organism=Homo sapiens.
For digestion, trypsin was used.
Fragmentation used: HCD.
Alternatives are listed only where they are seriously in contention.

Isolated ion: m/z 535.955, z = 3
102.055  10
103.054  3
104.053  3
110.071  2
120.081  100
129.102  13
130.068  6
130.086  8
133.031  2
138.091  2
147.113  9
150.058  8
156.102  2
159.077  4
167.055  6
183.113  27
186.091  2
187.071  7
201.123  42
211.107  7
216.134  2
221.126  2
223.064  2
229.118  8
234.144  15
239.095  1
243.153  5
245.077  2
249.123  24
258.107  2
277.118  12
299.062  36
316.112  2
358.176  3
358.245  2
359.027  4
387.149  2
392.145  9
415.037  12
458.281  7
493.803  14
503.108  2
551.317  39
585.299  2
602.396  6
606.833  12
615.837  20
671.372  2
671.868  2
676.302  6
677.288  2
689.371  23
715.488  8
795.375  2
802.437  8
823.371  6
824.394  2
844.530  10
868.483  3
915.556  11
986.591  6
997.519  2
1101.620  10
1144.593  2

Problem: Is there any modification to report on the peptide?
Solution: No, there is none to report.

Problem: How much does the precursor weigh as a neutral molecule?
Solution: 1604.843 Da, which is the difference m/z − 1.00728 multiplied by 3.

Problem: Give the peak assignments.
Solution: 147.113 (y1 +K); 234.144 (y2 +S); 602.396 (y5 +RLV); 715.488 (y6 +I); 358.245 (y6^2); 844.530 (y7 +E); 915.556 (y8 +A); 458.281 (y8^2); 986.591 (y9 +A); 493.803 (y9^2); 1101.620 (y10 +D); 551.317 (y10^2); 615.837 (y11^2 +E); 689.371 (y12^2 +F); 229.118 (b2 +EV); 129.102 (y1-H2O); 130.086 (y1-NH3); 216.134 (y2-H2O); 606.833 (y11-H2O^2); 211.107 (b2-H2O); 358.176 (b3-H2O); 102.055 (a1); 201.123 (a2); 159.077 (DA-CO internal); 187.071 (DA internal); 245.077 (ED internal); 249.123 (FE-CO internal); 258.107 (DAA internal); 277.118 (FE internal); 316.112 (EDA internal); 387.149 (EDAA internal); 392.145 (FED internal); 120.081 (F immonium)

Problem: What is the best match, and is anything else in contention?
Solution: EVFEDAAEIRLVSK
Match confidence: 0.99
Competing matches: n/a